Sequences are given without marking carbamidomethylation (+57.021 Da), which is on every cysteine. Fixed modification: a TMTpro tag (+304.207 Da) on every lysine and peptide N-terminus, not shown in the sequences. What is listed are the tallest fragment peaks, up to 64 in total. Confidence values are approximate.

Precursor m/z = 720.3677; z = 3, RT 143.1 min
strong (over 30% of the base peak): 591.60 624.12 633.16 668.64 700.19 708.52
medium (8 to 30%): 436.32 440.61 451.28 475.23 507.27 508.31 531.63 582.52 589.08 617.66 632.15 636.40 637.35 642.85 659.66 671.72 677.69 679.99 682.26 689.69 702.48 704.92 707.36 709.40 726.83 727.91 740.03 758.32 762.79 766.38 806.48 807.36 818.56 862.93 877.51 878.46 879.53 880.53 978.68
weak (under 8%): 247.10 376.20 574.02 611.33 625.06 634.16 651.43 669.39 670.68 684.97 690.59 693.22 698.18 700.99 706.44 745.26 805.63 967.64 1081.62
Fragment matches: 436.32 = y3, 507.27 = y4, 636.40 = y5, 707.36 = y6, 806.48 = y7, 877.51 = y8, 978.68 = y9, 376.20 = b1, 766.38 = b4, 591.60 = b8(2+), 677.69 = b10(2+), 582.52 = b8-18(2+), 633.16 = b9-18(2+), 668.64 = b10-18(2+), 762.79 = b12(2+) or y14(2+), 508.31 = y4 iso1
Call: AVCMLSNTTAVAEAW[Trp->Kynurenin]AR
P(correct): 0.85
Runners-up: none found
Monoisotopic mass: 2158.0835 Da | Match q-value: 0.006 | Protein match: Tubulin alpha-1C chain (TUBA1C, Q9BQE3) | Protein positions: 374-390 | Residues whose order the peaks leave open: V2-M4, L5-T8, W15-R17

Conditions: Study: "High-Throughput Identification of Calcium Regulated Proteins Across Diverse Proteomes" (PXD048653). This one is from Homo sapiens. Recorded for this sample: strain: HEK293T; material: cell lysate, soluble fraction after heating; treatment: thermal gradient 42-62 °C (PISA); fraction: 2. Digestion: trypsin. Tandem mass spectra were obtained on Orbitrap Eclipse by means of CID fragmentation. Fragments were measured at unit resolution, so match them within 0.5 m/z.